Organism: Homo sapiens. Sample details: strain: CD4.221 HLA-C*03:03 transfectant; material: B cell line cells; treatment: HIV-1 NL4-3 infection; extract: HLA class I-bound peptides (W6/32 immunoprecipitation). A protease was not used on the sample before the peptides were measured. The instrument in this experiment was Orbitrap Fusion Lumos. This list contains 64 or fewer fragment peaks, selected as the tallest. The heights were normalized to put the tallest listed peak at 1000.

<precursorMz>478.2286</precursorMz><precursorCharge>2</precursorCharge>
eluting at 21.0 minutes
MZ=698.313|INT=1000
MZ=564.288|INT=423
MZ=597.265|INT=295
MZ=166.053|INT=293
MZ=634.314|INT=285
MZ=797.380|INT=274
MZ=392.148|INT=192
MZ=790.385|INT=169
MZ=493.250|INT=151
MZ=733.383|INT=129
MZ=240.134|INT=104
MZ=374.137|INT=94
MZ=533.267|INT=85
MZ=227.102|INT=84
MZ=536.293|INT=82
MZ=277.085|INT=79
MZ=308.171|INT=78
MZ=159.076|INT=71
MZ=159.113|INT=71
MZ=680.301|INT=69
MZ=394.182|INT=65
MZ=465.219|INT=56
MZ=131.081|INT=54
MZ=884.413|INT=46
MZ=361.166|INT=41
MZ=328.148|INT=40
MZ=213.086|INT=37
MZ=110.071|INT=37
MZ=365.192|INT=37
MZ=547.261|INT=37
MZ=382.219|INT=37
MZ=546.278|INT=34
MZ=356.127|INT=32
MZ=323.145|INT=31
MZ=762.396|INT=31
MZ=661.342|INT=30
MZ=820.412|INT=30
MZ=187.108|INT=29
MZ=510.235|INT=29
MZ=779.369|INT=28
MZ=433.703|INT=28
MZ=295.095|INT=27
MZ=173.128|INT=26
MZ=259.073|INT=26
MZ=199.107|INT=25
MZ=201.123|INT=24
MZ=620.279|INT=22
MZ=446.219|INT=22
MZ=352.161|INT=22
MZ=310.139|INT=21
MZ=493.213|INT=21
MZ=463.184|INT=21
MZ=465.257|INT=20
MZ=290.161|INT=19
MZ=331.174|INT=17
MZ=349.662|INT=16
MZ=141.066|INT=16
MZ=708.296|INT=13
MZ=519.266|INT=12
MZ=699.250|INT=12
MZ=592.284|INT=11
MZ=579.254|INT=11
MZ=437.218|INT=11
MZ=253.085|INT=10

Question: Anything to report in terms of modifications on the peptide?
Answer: Yes, it carries oxidation on M9.

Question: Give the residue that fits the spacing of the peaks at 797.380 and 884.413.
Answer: The observed gap, 87.033, agrees with the residue mass of serine (S), 87.032.

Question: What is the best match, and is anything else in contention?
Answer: ASVTSRTSM(+15.99)
P(correct): 99%

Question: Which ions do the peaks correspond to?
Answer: 131.081 a2, 141.066 b2-H2O, 159.076 b2, 159.113 int SV-CO, 166.053 y1, 173.128 int VT-CO, 187.108 int SV, 201.123 int VT, 240.134 b3-H2O, 253.085 y2, 349.662 y6++, 433.703 y8-H2O++, 446.219 b5, 510.235 y4, 533.267 y5-CH4SO, 579.254 y5-H2O, 597.265 y5, 634.314 y6-CH4SO, 680.301 y6-H2O, 698.313 y6, 733.383 y7-CH4SO, 779.369 y7-H2O, 797.380 y7, 820.412 y8-CH4SO, 884.413 y8